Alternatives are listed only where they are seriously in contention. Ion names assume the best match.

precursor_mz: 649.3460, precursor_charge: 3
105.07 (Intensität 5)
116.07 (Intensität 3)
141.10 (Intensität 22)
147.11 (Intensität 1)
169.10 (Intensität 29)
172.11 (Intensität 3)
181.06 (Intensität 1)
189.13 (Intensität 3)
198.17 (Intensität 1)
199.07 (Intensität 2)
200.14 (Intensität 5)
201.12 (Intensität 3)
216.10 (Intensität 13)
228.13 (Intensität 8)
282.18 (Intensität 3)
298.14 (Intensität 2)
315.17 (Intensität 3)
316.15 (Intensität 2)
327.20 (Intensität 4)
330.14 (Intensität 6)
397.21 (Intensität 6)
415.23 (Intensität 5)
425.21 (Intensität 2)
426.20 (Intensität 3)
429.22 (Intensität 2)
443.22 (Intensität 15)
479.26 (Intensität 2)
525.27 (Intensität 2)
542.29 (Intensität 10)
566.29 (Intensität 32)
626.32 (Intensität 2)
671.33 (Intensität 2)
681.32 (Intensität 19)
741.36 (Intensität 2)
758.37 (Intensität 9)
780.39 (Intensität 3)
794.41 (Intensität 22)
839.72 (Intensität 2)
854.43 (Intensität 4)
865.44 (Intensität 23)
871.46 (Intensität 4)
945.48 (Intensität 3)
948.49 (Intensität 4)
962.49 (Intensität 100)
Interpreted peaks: y1 (189.13), y3 (479.26), y4 (566.29), y5 (681.32), y6 (794.41), y7 (865.44), y8 (962.49), b2 (216.10), b3 (330.14), b4 (443.22), b5 (542.29), b7 (758.37), b8 (871.46), y1-NH3 (172.11), y2-NH3 (315.17), b2-NH3 (199.07), b4-H2O (425.21), b4-NH3 (426.20), b5-NH3 (525.27), b6-NH3 (626.32), b8-NH3 (854.43), a4 (415.23), internal PA-CO (141.10), internal PA (169.10), internal NI-CO (200.14), internal VT (201.12), internal NI (228.13), internal LPA (282.18), internal VTD-H2O (298.14), internal VTD (316.15), internal NIV (327.20), internal PALD (397.21)
Call: SQNIVTDLLPALDSFE(+14.02)R(+14.02), probable, 90%
Formula: C86H140N22O29; Theoretical neutral mass: 1945.0157 Da; Error: +0.3 ppm; Share of listed intensity explained: 93%; Backbone bonds with an ion: 13 of 16; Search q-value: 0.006; Source protein: Protein GrpE (grpE, P15874)

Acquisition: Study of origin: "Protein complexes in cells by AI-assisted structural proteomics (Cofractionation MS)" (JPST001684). Derived from Bacillus subtilis subsp. subtilis str. 168. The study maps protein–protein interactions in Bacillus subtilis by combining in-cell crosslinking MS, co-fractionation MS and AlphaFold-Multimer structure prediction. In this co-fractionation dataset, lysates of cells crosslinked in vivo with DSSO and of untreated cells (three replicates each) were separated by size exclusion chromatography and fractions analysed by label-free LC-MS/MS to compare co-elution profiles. The sample: strain: 168. The protease here was trypsin. Which instrument? Q Exactive.